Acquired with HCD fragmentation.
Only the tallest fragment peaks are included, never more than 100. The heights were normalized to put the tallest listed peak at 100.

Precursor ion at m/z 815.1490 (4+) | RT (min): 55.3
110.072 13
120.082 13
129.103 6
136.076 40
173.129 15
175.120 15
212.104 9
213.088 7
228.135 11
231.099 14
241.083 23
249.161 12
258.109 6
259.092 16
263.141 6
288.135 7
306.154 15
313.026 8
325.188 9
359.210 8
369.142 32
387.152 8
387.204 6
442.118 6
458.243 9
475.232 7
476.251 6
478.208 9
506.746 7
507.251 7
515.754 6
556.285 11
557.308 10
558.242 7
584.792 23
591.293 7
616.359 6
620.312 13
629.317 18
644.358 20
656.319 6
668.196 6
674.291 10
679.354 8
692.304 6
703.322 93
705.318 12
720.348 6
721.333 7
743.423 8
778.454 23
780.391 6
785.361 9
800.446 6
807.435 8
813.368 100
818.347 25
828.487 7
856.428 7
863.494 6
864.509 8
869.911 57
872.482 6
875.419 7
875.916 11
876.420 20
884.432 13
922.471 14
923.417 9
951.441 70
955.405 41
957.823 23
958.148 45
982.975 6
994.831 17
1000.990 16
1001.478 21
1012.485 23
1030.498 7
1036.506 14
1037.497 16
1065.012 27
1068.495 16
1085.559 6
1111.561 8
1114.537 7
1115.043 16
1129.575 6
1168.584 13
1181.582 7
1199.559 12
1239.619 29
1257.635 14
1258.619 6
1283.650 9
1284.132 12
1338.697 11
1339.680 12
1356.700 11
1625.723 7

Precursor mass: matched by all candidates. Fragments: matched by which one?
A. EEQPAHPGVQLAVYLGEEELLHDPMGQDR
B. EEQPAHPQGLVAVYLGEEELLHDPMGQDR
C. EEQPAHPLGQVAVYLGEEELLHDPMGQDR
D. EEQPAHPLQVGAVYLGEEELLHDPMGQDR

Selected: D, EEQPAHPLQVGAVYLGEEELLHDPMGQDR. Matched b and y ions stand at 23 for A, 23 for B, 23 for C and 28 for D.

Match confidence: confident
Peak labels: {"175.120": "y1", "475.232": "y4", "703.322": "y6", "818.347": "y7", "955.405": "y8", "478.208": "y8++", "1068.495": "y9", "1181.582": "y10", "591.293": "y10++", "1625.723": "y14", "813.368": "y14++", "869.911": "y15++", "951.441": "y16++", "1000.990": "y17++", "1036.506": "y18++", "1065.012": "y19++", "1114.537": "y20++", "1283.650": "y23++", "957.823": "y26+++", "259.092": "b2", "387.152": "b3", "692.304": "b6", "1030.498": "b9", "515.754": "b9++", "1129.575": "b10", "1257.635": "b12", "629.317": "b12++", "1356.700": "b13", "241.083": "b2-H2O", "369.142": "b3-H2O", "674.291": "b6-H2O", "884.432": "b8-H2O", "1012.485": "b9-H2O", "506.746": "b9-H2O++", "1111.561": "b10-H2O", "556.285": "b10-H2O++", "1168.584": "b11-H2O", "584.792": "b11-H2O++", "1239.619": "b12-H2O", "620.312": "b12-H2O++", "1338.697": "b13-H2O", "1339.680": "b13-NH3", "231.099": "a2", "213.088": "internal DP", "228.135": "internal QV", "258.109": "internal EQ", "263.141": "internal VY", "644.358": "internal PAHPLQ", "110.072": "immonium H", "136.076": "immonium Y", "507.251": "b9-H2O++ iso1", "1115.043": "y20++ iso1"}